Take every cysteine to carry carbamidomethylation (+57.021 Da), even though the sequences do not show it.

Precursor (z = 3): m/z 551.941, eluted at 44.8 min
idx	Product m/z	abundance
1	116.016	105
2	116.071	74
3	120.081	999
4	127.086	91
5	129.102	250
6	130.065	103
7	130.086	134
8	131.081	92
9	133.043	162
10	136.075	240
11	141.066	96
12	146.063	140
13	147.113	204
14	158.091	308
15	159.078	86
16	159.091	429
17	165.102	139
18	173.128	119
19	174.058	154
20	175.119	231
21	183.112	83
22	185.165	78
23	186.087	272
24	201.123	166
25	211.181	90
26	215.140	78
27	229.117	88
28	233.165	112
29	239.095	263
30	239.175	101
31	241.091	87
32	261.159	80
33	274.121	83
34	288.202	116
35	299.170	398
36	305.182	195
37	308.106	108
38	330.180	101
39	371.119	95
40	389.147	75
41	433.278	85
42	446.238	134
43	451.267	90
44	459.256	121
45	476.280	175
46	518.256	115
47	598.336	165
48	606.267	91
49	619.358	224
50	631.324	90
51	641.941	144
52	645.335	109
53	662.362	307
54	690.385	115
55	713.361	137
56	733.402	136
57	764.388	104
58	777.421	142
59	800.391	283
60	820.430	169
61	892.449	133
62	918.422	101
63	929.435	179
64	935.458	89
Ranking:
* NALFCLDSAWK[Carbamyl]SAK, probability 90%
Formula: C73H112N20O22S | Calculated monoisotopic mass: 1652.7981 Da | Share of listed intensity explained: 57% | Backbone bonds with an ion: 11 of 13 | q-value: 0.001 | Observed mass: 1652.801 Da
Fragment annotation:
| m/z | ion |
|---|---|
| 120.081 | imm. F |
| 159.091 | imm. W |
| 299.170 | b3 |
| 158.091 | a2 |
| 662.362 | y5 |
| 186.087 | b2 |
| 129.102 | y1-H2O |
| 147.113 | y1 |
| 305.182 | y3 |
| 476.280 | y4 |
| 820.430 | y7 |
| 201.123 | y2-NH3 |
| 133.043 | imm. C(cam) |
| 733.402 | y6 |
| 446.238 | b4 |
| 130.086 | y1-NH3 |
| 459.256 | y4-NH3 |
| 233.165 | internal-LF-CO |
| 645.335 | y5-NH3 |
| 308.106 | internal-FC |
| 330.180 | internal-K[Carbamyl]SA |
| 918.422 | y8-NH3 |
| 141.066 | internal-SA-H2O |
| 131.081 | internal-SA-CO |
| 606.267 | b5 |
| 935.458 | y8 |
| 229.117 | internal-LD |
| 159.078 | internal-SA |
| 274.121 | internal-CL |
| 261.159 | internal-LF |
| 389.147 | internal-CLD |

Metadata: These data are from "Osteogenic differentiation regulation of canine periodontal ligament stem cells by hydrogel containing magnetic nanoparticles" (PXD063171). The sample derives from Canis lupus lupus. The sample: material: periodontal ligament stem cells. Proteins were subjected to digestion with trypsin. For these measurements the instrument was Q Exactive.